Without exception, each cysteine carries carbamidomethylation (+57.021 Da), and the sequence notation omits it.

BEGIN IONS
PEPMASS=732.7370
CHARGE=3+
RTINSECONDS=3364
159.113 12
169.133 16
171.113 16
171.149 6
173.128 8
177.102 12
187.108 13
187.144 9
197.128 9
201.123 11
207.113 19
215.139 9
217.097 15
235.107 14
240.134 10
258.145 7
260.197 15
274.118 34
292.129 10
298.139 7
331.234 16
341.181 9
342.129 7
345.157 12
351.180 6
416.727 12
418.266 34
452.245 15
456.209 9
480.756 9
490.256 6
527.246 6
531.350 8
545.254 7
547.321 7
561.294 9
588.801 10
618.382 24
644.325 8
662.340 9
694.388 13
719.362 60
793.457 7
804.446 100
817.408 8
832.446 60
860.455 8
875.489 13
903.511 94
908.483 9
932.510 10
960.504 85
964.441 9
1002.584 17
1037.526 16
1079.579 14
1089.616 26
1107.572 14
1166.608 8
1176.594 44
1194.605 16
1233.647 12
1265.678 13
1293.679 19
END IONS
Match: RWFATGIAGFSVVADSLSAIK
How sure: very high
Not ruled out: n/a
PTMs: none
Theoretical neutral mass: 2195.1739 Da
Explained intensity: 79%
Bonds covered: 16 of 20
Protein match: Formate acetyltransferase (pflB, C7G8N9)
Protein positions: 529-549
Measured neutral mass: 2195.189 Da
Order taken from the database: R1-F3, A14-D15, I20-K21
Explained peaks:
y2	260.197
y3	331.234
y4	418.266
y5	531.350
y6	618.382
y8	804.446
y9	903.511
y10	1002.584
y11	1089.616
b3	490.256
b4	561.294
b5	662.340
b6	719.362
b7	832.446
b7 2+	416.727
b8 2+	452.245
b9	960.504
b9 2+	480.756
b10	1107.572
b11	1194.605
b12	1293.679
y4-NH3 2+	201.123
b5-H2O	644.325
b6-H2O 2+	351.180
b11-H2O	1176.594
b11-H2O 2+	588.801
a9	932.510
a10	1079.579
a11	1166.608
a12	1265.678
int(SV-CO)	159.113
int(GI)	171.113
int(SV)	187.108
int(FS-CO)	207.113
int(FS-H2O)	217.097
int(FS)	235.107
int(GFS-H2O)	274.118
int(GFS)	292.129

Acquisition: The sample comes from Roseburia intestinalis L1-82. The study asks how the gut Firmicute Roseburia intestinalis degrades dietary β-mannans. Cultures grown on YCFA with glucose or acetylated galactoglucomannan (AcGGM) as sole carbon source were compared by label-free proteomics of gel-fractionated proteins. The sample: strain: L1-82; genome: PRJNA30005; medium: YCFA with 0.5% glucose; time: mid-exponential phase. Enzymatic digestion was performed using trypsin. Instrument: Q Exactive; fragmentation: HCD.